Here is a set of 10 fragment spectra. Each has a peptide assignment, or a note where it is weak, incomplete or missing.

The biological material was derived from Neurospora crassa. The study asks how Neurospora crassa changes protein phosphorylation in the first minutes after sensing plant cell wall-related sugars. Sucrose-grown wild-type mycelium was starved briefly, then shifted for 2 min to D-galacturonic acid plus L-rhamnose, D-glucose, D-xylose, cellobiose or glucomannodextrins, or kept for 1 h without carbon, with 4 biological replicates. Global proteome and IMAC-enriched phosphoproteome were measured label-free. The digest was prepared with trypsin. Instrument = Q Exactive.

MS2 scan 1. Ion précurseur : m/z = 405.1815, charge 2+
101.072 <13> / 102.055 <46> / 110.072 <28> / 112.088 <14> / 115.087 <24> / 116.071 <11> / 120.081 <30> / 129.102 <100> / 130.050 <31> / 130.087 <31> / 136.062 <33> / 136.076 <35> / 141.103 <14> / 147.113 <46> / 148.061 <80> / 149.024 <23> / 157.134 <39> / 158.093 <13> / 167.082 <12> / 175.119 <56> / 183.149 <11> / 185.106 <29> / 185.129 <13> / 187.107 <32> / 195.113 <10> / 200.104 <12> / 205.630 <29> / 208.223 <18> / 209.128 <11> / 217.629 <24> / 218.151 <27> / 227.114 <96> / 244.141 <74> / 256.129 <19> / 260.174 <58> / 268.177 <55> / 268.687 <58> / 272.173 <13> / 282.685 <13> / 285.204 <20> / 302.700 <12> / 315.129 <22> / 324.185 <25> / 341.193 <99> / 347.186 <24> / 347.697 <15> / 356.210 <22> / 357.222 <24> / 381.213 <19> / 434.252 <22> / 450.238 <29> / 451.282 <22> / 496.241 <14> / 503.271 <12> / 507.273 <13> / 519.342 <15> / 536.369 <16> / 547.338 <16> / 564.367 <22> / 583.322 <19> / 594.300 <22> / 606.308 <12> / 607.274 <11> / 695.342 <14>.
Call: no reliable match
Neutral mass: 808.348 Da

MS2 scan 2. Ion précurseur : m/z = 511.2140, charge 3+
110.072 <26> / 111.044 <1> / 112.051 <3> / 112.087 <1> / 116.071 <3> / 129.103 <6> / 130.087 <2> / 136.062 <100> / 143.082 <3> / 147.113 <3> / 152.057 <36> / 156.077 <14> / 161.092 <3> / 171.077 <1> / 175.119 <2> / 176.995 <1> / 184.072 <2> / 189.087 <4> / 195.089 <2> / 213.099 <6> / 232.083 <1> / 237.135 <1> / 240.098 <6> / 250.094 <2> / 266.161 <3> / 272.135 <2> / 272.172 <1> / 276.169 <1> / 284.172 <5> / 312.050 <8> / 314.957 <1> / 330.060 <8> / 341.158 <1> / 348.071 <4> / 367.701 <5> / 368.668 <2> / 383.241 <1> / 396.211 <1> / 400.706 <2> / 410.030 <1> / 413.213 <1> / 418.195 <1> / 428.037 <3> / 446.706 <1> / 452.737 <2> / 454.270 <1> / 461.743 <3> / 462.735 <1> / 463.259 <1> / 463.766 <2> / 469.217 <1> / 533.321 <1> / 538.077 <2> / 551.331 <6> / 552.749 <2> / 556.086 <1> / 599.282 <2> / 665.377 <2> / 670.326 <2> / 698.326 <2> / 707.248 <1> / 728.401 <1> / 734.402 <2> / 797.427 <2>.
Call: RDS(+79.97)QASAHGETVGH (0.90) or RDSQAS(+79.97)AHGETVGH (0.10)
Too few site-determining ions to place the modification firmly.
PTMs: phosphorylation on S3
Formula: C57H91N22O26P
Neutral mass: 1530.620 Da
Termini: one end was not made by the enzyme
Stretches of unproven order: R1-D2, S3-A7, G9-E10, T11-V12
Explained peaks for the first candidate: 110.072 is imm(H), 112.087 is imm(R-NH3), 156.077 is y1, 195.089 is y2-H2O, 213.099 is y2, 272.135 is b2, 341.158 is b3-H3PO4, 368.668 is y7 2+, 413.213 is y4, 418.195 is b8-H3PO4 2+, 446.706 is b9-H3PO4 2+, 469.217 is b4-H3PO4, 599.282 is y6, 698.326 is b7-H3PO4, 707.248 is b6-H2O

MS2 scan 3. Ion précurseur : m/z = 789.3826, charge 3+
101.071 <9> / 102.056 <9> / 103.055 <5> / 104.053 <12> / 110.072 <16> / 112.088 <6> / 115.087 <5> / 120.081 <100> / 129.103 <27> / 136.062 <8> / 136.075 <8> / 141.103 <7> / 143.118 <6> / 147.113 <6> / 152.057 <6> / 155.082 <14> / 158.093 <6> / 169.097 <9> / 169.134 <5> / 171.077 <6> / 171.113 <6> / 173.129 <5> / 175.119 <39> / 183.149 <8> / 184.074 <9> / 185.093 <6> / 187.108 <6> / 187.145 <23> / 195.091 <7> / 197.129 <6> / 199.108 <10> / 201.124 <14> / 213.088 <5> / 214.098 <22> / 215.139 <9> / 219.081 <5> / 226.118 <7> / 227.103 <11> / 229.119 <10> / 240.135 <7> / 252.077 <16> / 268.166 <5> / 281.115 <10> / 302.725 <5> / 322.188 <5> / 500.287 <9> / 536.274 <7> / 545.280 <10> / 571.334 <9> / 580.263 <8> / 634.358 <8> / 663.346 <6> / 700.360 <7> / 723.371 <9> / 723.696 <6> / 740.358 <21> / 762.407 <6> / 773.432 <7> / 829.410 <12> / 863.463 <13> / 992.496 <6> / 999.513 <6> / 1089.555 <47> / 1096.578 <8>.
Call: GHKS(+79.97)PTSSTLTVPETQSSALTR at M+1 (0.45) or GHKSPTSSTLT(+79.97)VPETQSSALTR at M+1 (0.15) or GHKSPTSS(+79.97)TLTVPETQSSALTR at M+1 (0.05) or GHKSPTS(+79.97)STLTVPETQSSALTR at M+1 (0.05) or another sequence or form (0.30)
Too few site-determining ions to place the modification firmly.
Neutral mass: 2365.126 Da (M+1 peak)
Explained peaks for the first candidate: 101.071 is imm(Q), 102.056 is imm(E), 110.072 is imm(H), 112.088 is imm(R-NH3), 158.093 is y1-NH3, 175.119 is y1, 195.091 is b2, 536.274 is y10-H2O 2+, 545.280 is y10 2+, 580.263 is b11-H2O 2+, 634.358 is y6, 762.407 is y7, 863.463 is y8, 992.496 is y9, 1089.555 is y10

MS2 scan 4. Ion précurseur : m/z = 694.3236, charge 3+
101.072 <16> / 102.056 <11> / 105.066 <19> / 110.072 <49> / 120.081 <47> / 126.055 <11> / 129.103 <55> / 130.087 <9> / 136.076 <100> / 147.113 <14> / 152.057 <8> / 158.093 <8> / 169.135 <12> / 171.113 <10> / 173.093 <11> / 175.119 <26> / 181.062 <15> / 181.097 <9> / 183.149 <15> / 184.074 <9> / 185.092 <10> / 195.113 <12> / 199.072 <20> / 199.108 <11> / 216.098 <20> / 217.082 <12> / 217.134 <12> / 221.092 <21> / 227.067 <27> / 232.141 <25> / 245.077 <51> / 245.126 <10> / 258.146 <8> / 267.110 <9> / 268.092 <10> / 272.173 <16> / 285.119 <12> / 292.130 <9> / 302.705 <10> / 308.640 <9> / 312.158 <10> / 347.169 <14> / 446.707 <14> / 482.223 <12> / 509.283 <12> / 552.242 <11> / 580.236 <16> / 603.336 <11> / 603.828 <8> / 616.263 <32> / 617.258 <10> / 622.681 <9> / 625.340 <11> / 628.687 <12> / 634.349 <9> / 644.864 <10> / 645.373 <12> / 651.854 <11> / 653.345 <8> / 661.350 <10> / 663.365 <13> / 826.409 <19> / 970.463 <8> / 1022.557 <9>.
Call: RRTT(+79.97)PAEAFGSPIPGDDGR at M+1 (0.75) or RRT(+79.97)TPAEAFGSPIPGDDGR at M+1 (0.15)
Too few site-determining ions to place the modification firmly.
Neutral mass: 2079.949 Da (M+1 peak)
Explained peaks for the first candidate: 102.056 is imm(E), 120.081 is imm(F), 158.093 is y1-NH3, 175.119 is y1, 232.141 is y2, 292.130 is int(FGS), 308.640 is y6 2+, 347.169 is y3, 446.707 is b7 2+, 482.223 is b8 2+, 826.409 is y8, 970.463 is y10

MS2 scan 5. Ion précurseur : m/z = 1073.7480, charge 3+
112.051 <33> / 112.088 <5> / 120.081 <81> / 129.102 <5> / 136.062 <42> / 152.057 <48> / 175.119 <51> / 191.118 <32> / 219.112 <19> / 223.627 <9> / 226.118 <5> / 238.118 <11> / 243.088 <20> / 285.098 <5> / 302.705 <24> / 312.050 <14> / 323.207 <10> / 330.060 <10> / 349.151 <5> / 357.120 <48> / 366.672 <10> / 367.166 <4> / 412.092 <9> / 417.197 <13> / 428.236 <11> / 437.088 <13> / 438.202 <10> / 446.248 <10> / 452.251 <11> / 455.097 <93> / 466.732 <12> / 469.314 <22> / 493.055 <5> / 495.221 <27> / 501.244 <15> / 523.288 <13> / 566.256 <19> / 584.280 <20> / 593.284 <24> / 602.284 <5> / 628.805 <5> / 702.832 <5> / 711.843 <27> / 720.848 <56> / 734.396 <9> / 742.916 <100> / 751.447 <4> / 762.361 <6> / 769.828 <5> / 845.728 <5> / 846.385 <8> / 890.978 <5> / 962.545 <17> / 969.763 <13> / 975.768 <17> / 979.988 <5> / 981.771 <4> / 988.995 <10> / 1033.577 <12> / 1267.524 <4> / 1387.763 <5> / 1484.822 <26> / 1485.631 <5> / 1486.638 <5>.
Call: FAGDGEEEDGARS(+79.97)VT(+79.97)PSAPSS(+79.97)VTNGDRDR (0.60) or FAGDGEEEDGARS(+79.97)VT(+79.97)PSAPS(+79.97)SVTNGDRDR (0.15) or another sequence or form (0.25)
Too few site-determining ions to place the modification firmly.
Neutral mass: 3218.222 Da
Explained peaks for the first candidate: 112.088 is imm(R-NH3), 120.081 is imm(F), 175.119 is y1, 191.118 is a2, 219.112 is b2, 223.627 is y3 2+, 366.672 is y6 2+, 417.197 is y7 2+, 428.236 is y3-H2O, 446.248 is y3, 466.732 is y8 2+, 501.244 is y9-H3PO4 2+, 593.284 is y11-H3PO4 2+, 628.805 is y12-H3PO4 2+, 720.848 is y14-H3PO4 2+, 769.828 is y14 2+

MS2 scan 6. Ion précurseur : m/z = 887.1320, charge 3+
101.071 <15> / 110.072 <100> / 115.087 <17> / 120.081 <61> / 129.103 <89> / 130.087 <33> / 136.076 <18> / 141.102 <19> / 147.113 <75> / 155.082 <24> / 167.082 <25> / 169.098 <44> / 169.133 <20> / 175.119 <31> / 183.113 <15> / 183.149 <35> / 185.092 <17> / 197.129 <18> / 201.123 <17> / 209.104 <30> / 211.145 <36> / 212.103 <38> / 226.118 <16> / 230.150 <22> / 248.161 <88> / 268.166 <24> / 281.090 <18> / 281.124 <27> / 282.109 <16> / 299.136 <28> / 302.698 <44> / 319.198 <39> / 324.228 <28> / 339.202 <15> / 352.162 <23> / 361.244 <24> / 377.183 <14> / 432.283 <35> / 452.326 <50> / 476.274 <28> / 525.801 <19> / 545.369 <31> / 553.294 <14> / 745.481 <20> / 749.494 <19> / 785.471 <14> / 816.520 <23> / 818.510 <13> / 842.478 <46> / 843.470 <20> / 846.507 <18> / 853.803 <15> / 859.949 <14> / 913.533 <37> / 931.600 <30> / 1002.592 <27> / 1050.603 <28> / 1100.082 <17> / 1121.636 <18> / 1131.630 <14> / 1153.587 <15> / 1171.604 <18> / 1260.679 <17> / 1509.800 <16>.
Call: RIQS(+79.97)TSSGATLSPAVAHAGPVIDITK at M+2 (0.20) or RIQSTSSGATLS(+79.97)PAVAHAGPVIDITK at M+2 (0.20) or RIQSTS(+79.97)SGATLSPAVAHAGPVIDITK at M+2 (0.15) or RIQST(+79.97)SSGATLSPAVAHAGPVIDITK at M+2 (0.10) or another sequence or form (0.35)
Too few site-determining ions to place the modification firmly.
Neutral mass: 2658.374 Da (M+2 peak)
Explained peaks for the first candidate: 101.071 is imm(Q), 110.072 is imm(H), 129.103 is y1-H2O, 130.087 is y1-NH3, 147.113 is y1, 226.118 is int(AGP), 230.150 is y2-H2O, 248.161 is y2, 268.166 is int(PAV), 339.202 is int(PAVA), 361.244 is y3, 476.274 is y4, 525.801 is y10 2+, 785.471 is y7, 853.803 is precursor-H3PO4 3+, 913.533 is y9, 1050.603 is y10, 1100.082 is b23-H3PO4 2+, 1121.636 is y11, 1171.604 is b12-H3PO4, 1509.800 is b16-H3PO4

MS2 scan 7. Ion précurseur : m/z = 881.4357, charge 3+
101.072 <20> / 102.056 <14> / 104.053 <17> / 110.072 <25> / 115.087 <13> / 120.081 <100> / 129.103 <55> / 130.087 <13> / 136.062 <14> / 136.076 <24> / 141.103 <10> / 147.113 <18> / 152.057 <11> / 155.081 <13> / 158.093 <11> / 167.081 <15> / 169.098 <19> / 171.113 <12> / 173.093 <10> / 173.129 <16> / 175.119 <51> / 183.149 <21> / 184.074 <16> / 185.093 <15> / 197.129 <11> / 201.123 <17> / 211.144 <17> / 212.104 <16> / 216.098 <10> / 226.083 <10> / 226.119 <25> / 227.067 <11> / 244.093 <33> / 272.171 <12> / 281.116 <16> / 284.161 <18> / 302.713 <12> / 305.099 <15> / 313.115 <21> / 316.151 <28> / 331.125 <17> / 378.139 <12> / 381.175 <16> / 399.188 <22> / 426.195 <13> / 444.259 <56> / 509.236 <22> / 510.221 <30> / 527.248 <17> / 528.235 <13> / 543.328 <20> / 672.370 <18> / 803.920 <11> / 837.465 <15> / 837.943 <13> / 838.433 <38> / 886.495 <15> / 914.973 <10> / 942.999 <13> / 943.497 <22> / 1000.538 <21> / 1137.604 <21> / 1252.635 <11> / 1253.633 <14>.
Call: QDSLTIPLSPS(+79.97)VAN(+0.98)HNTIEVPATR at M+1 (0.85) or another sequence or form (0.15)
PTMs: phosphorylation on S11 and deamidation on N14
Formula: C110H182N31O42P
Neutral mass: 2641.285 Da (M+1 peak)
Stretches of unproven order: Q1-D2, L4-A13, T17-I18, P21-T23
Explained peaks: 101.072 is a1, 102.056 is imm(E), 110.072 is imm(H), 158.093 is y1-NH3, 175.119 is y1, 216.098 is a2, 226.083 is b2-H2O, 227.067 is b2-NH3, 244.093 is b2, 272.171 is y5 2+, 313.115 is b3-H2O, 316.151 is int(DSL), 331.125 is b3, 426.195 is b4-H2O, 444.259 is y4, 527.248 is b5-H2O, 528.235 is b5-NH3, 543.328 is y5, 672.370 is y6, 838.433 is y16-H3PO4 2+, 886.495 is y8, 943.497 is y18-H3PO4 2+, 1000.538 is y9, 1137.604 is y10, 1252.635 is y11, 1253.633 is y11 isotope

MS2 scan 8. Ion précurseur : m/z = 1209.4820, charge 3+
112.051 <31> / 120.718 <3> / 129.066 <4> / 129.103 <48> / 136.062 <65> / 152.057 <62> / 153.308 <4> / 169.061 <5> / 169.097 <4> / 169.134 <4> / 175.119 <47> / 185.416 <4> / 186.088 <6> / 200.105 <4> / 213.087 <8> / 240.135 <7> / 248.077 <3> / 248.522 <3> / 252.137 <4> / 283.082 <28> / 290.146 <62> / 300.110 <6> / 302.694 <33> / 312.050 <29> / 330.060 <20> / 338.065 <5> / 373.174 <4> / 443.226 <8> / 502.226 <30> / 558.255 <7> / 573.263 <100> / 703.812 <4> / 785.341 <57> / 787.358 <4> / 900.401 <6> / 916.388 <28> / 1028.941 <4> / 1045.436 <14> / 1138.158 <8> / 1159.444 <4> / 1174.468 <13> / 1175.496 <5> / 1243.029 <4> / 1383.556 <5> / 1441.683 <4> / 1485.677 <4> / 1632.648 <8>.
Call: GQKEDS(+79.97)TATGSKETT(+79.97)PDVGSANEEEMPDAPDDR at M+2 (0.15) or GQKEDSTATGS(+79.97)KETT(+79.97)PDVGSANEEEMPDAPDDR at M+2 (0.10) or GQKEDST(+79.97)ATGSKETT(+79.97)PDVGSANEEEMPDAPDDR at M+2 (0.10) or GQKEDSTAT(+79.97)GSKETT(+79.97)PDVGSANEEEMPDAPDDR at M+2 (0.10) or another sequence or form (0.55)
Too few site-determining ions to place the modification firmly.
Neutral mass: 3625.424 Da (M+2 peak)
Explained peaks for the first candidate: 169.061 is b2-NH3, 169.097 is int(AP), 175.119 is y1, 186.088 is b2, 213.087 is int(PD), 290.146 is y2, 373.174 is int(KED), 443.226 is b4, 502.226 is y4, 558.255 is b5, 573.263 is y5, 785.341 is y7, 900.401 is b9-H3PO4, 916.388 is y8, 1045.436 is y9, 1174.468 is y10, 1632.648 is y15

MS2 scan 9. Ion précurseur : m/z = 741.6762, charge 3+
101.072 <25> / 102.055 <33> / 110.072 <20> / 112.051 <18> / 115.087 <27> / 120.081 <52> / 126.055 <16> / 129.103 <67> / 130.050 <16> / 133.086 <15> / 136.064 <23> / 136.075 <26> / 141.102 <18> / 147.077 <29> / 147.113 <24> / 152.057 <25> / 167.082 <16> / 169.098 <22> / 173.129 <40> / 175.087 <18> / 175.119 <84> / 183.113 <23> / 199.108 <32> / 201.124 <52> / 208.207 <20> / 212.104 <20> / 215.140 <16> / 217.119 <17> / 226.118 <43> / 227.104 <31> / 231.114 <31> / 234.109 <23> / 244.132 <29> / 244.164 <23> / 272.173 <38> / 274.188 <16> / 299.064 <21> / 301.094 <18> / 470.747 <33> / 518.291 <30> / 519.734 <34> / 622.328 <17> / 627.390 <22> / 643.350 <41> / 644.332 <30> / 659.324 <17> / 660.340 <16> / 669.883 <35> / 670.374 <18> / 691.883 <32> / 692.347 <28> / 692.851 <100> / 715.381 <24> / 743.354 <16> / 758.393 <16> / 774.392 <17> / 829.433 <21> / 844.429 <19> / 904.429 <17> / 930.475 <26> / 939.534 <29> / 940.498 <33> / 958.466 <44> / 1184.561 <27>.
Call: FERPEVAEPEPQSAAQAS(+79.97)AK at M+1 (0.55) or FERPEVAEPEPQS(+79.97)AAQASAK at M+1 (0.35)
Too few site-determining ions to place the modification firmly.
Neutral mass: 2222.007 Da (M+1 peak)
Explained peaks for the first candidate: 101.072 is imm(Q), 102.055 is imm(E), 120.081 is imm(F), 129.103 is y1-H2O, 147.113 is y1, 201.124 is y2-NH3, 470.747 is y10-H3PO4 2+, 519.734 is y10 2+, 659.324 is b5, 715.381 is y8-H3PO4, 758.393 is b6, 829.433 is b7, 930.475 is a8, 940.498 is y10-H3PO4, 958.466 is b8, 1184.561 is b10

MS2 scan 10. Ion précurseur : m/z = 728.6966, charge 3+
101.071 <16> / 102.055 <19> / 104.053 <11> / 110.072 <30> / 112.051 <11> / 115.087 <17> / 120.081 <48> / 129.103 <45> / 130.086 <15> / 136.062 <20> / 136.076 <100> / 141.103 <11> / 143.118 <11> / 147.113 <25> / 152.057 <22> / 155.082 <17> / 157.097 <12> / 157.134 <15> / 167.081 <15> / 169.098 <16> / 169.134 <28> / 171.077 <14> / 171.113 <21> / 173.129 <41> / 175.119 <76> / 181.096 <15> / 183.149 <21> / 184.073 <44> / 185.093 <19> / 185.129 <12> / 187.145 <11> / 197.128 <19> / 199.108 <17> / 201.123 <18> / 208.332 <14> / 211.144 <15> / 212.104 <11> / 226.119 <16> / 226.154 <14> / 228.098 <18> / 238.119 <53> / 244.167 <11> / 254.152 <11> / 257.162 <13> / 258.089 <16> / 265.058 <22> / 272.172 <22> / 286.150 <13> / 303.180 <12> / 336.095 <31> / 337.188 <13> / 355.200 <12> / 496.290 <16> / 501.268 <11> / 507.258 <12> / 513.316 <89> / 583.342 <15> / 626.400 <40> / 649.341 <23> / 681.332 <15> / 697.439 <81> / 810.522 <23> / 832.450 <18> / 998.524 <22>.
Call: S(+79.97)PAPGVTSTYSGSTIALPIQR at M+1 (0.50) or SPAPGVTSTYS(+79.97)GSTIALPIQR at M+1 (0.10) or SPAPGVTSTYSGS(+79.97)TIALPIQR at M+1 (0.10) or SPAPGVTSTYSGST(+79.97)IALPIQR at M+1 (0.05) or another sequence or form (0.25)
Too few site-determining ions to place the modification firmly.
Neutral mass: 2183.068 Da (M+1 peak)
Explained peaks for the first candidate: 101.071 is imm(Q), 136.076 is imm(Y), 167.081 is b2-H3PO4, 175.119 is y1, 226.119 is int(APG), 238.119 is b3-H3PO4, 254.152 is int(PGV), 257.162 is y4 2+, 265.058 is b2, 286.150 is y2-NH3, 303.180 is y2, 336.095 is b3, 355.200 is int(PGVT), 496.290 is y4-NH3, 513.316 is y4, 626.400 is y5, 697.439 is y6, 810.522 is y7